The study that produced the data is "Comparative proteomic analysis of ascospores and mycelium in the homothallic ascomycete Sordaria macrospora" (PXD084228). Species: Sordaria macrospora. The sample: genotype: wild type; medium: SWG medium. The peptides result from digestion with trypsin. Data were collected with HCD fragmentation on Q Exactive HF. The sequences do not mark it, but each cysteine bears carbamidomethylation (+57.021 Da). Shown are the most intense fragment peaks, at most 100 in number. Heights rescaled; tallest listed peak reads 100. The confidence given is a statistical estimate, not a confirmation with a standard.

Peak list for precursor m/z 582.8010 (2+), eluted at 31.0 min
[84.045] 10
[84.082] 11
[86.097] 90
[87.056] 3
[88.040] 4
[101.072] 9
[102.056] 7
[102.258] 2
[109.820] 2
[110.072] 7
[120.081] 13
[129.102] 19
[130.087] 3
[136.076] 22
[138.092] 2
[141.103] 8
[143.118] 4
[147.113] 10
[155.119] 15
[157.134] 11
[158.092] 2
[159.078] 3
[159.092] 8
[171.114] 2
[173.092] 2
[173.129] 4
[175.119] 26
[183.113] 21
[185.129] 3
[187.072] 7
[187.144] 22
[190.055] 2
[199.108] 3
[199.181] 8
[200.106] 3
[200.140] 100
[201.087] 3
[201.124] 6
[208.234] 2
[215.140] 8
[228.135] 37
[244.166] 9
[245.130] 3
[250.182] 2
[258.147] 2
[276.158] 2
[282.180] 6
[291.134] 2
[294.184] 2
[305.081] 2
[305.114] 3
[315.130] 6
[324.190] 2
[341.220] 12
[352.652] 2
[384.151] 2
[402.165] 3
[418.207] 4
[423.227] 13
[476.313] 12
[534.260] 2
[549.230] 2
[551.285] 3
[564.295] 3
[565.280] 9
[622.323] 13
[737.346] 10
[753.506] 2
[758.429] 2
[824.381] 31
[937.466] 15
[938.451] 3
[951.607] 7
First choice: NLISN[Deamidated]AQFEK [0.99]
PTMs: deamidation on N5
Formula: C51H81N13O18
Monoisotopic mass: 1163.5823 Da
Share of listed intensity explained: 66%
Organism: Sordaria macrospora
Neutral mass: 1163.587 Da
Residues the ladder does not order: N1-L2
Peak assignments:
200.140 → a2
86.097 → imm. L/I
228.135 → b2
824.381 → y7
183.113 → internal IS-18
129.102 → y1-18
937.466 → y8
120.081 → imm. F
622.323 → y5
423.227 → y3
341.220 → b3
84.082 → imm. K-17
147.113 → y1
737.346 → y6
84.045 → imm. E-18
101.072 → imm. Q
102.056 → imm. E
187.072 → internal N[Deamidated]A
315.130 → internal N[Deamidated]AQ
201.124 → internal IS
173.129 → internal IS-28
130.087 → y1-17
551.285 → y4
159.078 → internal N[Deamidated]A-28
402.165 → internal SN[Deamidated]AQ
200.106 → internal AQ
87.056 → a1
324.190 → b3-17
258.147 → y2-18
276.158 → y2
534.260 → y4-17